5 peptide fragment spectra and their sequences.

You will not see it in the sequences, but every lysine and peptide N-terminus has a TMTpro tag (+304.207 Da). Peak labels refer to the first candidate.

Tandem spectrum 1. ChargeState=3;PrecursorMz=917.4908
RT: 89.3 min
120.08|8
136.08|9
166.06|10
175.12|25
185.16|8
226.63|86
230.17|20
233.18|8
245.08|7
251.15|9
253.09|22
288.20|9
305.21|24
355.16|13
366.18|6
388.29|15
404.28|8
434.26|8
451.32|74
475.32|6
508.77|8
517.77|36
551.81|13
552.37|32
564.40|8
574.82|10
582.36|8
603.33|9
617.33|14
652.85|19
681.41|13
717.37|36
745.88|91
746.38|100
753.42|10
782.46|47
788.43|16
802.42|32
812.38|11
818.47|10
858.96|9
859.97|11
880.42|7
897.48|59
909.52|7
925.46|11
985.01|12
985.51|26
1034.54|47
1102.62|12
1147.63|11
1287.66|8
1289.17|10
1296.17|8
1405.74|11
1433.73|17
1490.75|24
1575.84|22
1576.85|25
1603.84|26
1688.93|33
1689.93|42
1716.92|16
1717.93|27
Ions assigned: {"251.15": "int IH", "253.09": "int HD", "305.21": "cleaved tag", "366.18": "int IHD", "434.26": "b1", "451.32": "y1", "508.77": "y6-H2O^2", "517.77": "y6^2", "551.81": "b7^2", "552.37": "y2", "617.33": "b8^2", "652.85": "b9^2", "681.41": "y3", "717.37": "b10^2", "745.88": "b11^2", "746.38": "b11^2 M+1", "782.46": "y4", "802.42": "b12^2", "818.47": "b4", "858.96": "b13^2", "897.48": "y5", "985.01": "b15^2", "985.51": "b15^2 M+1", "1034.54": "y6", "1102.62": "b7", "1147.63": "y7", "1287.66": "b9-NH3", "1405.74": "a10", "1433.73": "b10", "1490.75": "b11", "1575.84": "a12", "1576.85": "a12 M+1", "1603.84": "b12", "1688.93": "a13", "1689.93": "a13 M+1", "1716.92": "b13", "1717.93": "b13 M+1"}
Best match: ERVEAVNMAEGIIHDTETK - 99%
Modifications: only the fixed ones
Intensity explained: 74%
Backbone bonds with an ion: 14 of 18
Order not shown by the fragments: R2-E4, A5-N7

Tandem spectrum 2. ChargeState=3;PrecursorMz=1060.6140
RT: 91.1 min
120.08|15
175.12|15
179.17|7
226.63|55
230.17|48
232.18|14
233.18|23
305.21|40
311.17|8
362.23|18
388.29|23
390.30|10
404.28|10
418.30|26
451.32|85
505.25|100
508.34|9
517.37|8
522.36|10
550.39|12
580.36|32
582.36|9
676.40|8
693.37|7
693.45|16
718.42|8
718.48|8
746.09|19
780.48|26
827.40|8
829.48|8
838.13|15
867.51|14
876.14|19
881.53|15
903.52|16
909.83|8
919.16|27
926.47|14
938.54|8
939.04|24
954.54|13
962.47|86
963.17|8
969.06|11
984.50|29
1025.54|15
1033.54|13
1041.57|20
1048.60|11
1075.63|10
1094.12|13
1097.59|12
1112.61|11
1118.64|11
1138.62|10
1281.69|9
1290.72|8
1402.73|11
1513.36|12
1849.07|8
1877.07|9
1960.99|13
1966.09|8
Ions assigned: {"120.08": "immonium F", "305.21": "cleaved tag", "404.28": "b1", "451.32": "y1", "550.39": "y2", "780.48": "y4", "829.48": "b13^2", "881.53": "y5", "938.54": "b15^2"}
Best match: VETGILRPGMVVTFAPVNITTEVK - 90%
Modifications: only the fixed ones
Intensity explained: 18%
Backbone bonds with an ion: 7 of 23
Order not shown by the fragments: E2-T13, F14-A15, P16-I19, T21-E22

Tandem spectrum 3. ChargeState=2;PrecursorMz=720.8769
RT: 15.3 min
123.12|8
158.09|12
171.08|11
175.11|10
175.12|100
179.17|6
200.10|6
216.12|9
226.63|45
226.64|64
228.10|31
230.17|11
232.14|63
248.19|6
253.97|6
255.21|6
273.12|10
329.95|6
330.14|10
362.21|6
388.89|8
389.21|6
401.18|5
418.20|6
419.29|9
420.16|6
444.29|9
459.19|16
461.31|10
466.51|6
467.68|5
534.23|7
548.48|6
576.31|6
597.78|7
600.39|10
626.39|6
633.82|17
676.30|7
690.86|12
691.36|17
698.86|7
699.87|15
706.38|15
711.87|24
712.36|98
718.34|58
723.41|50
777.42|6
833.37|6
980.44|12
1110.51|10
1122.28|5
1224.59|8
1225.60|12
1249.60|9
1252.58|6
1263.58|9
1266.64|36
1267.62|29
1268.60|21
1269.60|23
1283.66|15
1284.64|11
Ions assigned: {"158.09": "y1-NH3", "175.12": "y1", "200.10": "int AQ", "273.12": "y2-NH3", "401.18": "y4-NH3", "418.20": "y4", "461.31": "b1", "576.31": "b8^2", "633.82": "b9^2", "706.38": "b3-NH3", "711.87": "precursor-H2O^2", "712.36": "precursor-NH3^2", "718.34": "y7", "723.41": "b3", "777.42": "b4-NH3", "833.37": "y8", "980.44": "y9", "1266.64": "b9"}
Best match: RFDAQTGADR - 90%
Modifications: only the fixed ones
Intensity explained: 44%
Backbone bonds with an ion: 6 of 9
Order not shown by the fragments: A4-T6, G7-A8

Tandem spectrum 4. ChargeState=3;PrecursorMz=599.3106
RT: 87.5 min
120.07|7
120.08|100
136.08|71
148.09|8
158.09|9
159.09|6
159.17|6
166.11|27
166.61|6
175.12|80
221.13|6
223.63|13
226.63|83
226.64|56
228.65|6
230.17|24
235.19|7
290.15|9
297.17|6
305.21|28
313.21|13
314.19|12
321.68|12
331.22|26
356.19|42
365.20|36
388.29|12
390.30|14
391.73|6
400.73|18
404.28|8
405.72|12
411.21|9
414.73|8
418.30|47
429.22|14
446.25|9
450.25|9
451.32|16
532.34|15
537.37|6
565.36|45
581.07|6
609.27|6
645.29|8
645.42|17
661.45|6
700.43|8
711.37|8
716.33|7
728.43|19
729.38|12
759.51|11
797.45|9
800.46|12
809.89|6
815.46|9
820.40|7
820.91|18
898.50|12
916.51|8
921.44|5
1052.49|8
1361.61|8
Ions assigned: {"120.08": "immonium F", "136.08": "immonium Y", "158.09": "y1-NH3", "166.11": "y2^2", "175.12": "y1", "223.63": "y3^2", "305.21": "cleaved tag", "313.21": "y2-H2O", "314.19": "y2-NH3", "331.22": "y2", "390.30": "a1", "418.30": "b1", "429.22": "y3-NH3", "446.25": "y3", "537.37": "a2", "565.36": "b2", "645.29": "y5-NH3", "700.43": "a3", "716.33": "y6-NH3", "728.43": "b3", "797.45": "b4-H2O", "815.46": "b4", "898.50": "b5-H2O", "916.51": "b5", "1361.61": "y11-NH3"}
Best match: LFYSTFATDDRR - 95%
Modifications: only the fixed ones
Intensity explained: 52%
Backbone bonds with an ion: 8 of 11
Order not shown by the fragments: F6-D9

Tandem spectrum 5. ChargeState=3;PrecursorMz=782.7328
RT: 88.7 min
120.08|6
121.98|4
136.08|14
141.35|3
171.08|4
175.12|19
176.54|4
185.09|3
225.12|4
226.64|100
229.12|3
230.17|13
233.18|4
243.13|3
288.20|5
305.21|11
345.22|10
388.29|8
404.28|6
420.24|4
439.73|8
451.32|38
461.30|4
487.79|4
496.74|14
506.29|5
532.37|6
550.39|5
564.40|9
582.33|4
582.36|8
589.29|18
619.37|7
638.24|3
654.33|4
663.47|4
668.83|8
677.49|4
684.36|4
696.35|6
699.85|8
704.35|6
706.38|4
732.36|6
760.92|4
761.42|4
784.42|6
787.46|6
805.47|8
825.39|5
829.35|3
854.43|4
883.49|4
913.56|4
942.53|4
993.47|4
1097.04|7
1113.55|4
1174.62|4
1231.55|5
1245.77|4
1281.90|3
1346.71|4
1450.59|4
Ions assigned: {"305.21": "cleaved tag", "420.24": "b1", "451.32": "y1", "496.74": "b5^2", "582.36": "y2", "732.36": "b10^2", "784.42": "y4", "883.49": "y5"}
Best match: DRWDDLTEAGVSDMK - 85%
Modifications: only the fixed ones
Intensity explained: 18%
Backbone bonds with an ion: 6 of 14
Order not shown by the fragments: R2-D5, L6-G10, S12-D13

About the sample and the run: Species: Mus musculus. The study examines how protein solubility changes in mouse soleus muscle during aging, profiling soluble and insoluble (insolubilome) protein fractions. Samples were multiplexed with 18-plex TMT, so each run holds a mix of conditions; the runs are basic pH reverse phase fractions of one TMT mix. Peptides were produced with trypsin as the protease. Note that the data were acquired on Orbitrap Exploris 480 with HCD fragmentation.